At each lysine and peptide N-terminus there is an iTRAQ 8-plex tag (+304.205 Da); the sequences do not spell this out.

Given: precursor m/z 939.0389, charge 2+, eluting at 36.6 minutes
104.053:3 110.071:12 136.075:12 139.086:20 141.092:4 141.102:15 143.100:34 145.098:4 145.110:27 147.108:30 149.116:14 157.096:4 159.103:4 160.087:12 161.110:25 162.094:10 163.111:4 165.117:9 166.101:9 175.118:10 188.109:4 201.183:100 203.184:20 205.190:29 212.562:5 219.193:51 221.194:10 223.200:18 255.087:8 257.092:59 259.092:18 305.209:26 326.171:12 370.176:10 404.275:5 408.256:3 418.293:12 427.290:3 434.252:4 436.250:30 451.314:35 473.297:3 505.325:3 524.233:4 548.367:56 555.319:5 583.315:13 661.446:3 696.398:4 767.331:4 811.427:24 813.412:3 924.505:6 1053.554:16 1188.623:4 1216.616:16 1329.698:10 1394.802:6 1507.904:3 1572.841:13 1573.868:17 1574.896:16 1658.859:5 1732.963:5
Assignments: 451.314 -> y1 +K | 548.367 -> y2 +P | 661.446 -> y3 +I | 436.250 -> b1 +M | 583.315 -> b2 +F | 696.398 -> b3 +L | 811.427 -> b4 +D | 924.505 -> b5 +I | 1053.554 -> b6 +E | 1216.616 -> b7 +Y | 1329.698 -> b8 +I | 408.256 -> a1 | 555.319 -> a2 | 1188.623 -> a7 | 104.053 -> imm. M | 136.075 -> imm. Y | 305.209 -> tag ion
Sequence: MFLDIEYIPK
ID confidence: 0.99
Mods: only the fixed ones | Theoretical neutral mass: 1876.0630 Da | Precursor error: +0.1 ppm | Bond coverage: 9 of 9 | Neutral mass: 1876.063 Da | Residues the ladder does not order: none

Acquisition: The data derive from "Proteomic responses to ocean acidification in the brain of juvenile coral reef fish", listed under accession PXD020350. The biological source of the sample is Acanthochromis polyacanthus. Conditions of this sample: material: whole brain; time: juvenile, 5 weeks old; extract: protein, tryptic peptides, SCX fractionated; mixed channels: control and elevated CO2 (short-term, long-term, inter-generational) for sensitive and tolerant parental phenotypes. Cleaved with trypsin. Instrument = Q Exactive HF.